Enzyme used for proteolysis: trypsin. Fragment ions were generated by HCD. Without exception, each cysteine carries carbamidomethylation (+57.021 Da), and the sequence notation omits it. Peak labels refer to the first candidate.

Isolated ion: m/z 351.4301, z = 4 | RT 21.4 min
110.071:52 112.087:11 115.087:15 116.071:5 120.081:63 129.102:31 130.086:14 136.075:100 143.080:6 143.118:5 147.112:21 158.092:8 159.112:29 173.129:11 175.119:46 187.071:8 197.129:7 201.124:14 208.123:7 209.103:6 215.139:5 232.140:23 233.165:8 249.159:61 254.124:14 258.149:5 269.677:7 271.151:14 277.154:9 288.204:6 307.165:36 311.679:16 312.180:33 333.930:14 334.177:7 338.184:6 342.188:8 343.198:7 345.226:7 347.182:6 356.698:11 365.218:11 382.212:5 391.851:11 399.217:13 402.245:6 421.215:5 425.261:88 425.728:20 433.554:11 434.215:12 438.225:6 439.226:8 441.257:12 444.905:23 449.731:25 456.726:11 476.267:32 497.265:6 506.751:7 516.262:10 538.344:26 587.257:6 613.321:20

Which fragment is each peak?
175.119: y1+ +R
288.204: y2+ +I
476.267: y4+ +GM
613.321: y5+ +H
307.165: y5++
356.698: y6++ +V
421.215: y7++ +E
449.731: y8++ +G
271.151: b2+ +NR
434.215: b3+ +Y
158.092: y1-NH3+
254.124: b2-NH3+
110.071: immonium H
112.087: immonium R-NH3
136.075: immonium Y

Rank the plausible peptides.
NRYAGEVHGMIR 99%

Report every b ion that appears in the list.
b2 and b3.

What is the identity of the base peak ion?
The ion immonium Y gives the peak at m/z 136.075; it corresponds to the immonium ion of tyrosine.

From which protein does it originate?
Phosphatidylinositol 4-kinase alpha (Pi4ka, E9Q3L2, Mus musculus), residues 1150 to 1161.

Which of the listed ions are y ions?
y1, y2, y4, y5, y6, y7 and y8.